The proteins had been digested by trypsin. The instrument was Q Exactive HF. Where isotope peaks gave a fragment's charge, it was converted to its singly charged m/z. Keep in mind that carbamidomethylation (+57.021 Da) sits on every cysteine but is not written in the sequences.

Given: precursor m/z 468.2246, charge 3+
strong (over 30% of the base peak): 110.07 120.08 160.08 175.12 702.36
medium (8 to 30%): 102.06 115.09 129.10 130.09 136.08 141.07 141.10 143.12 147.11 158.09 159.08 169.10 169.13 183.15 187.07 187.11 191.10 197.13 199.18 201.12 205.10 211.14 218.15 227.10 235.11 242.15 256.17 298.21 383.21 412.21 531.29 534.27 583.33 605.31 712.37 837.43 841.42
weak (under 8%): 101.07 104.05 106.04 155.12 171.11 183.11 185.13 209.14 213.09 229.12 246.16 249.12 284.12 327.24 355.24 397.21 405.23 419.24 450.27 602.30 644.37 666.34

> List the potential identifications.
GELDFEESLHAR
Confidence: 0.99

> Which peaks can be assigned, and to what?
imm. H (110.07); imm. F (120.08); y1 (175.12); a2 (159.08); y6 (712.37); b2 (187.07); y7 (841.42); imm. E (102.06); y5 (583.33); y1-NH3 (158.09); y3 (383.21); y7-H2O++ (412.21); y2 (246.16)

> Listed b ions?
b2.

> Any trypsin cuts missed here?
No.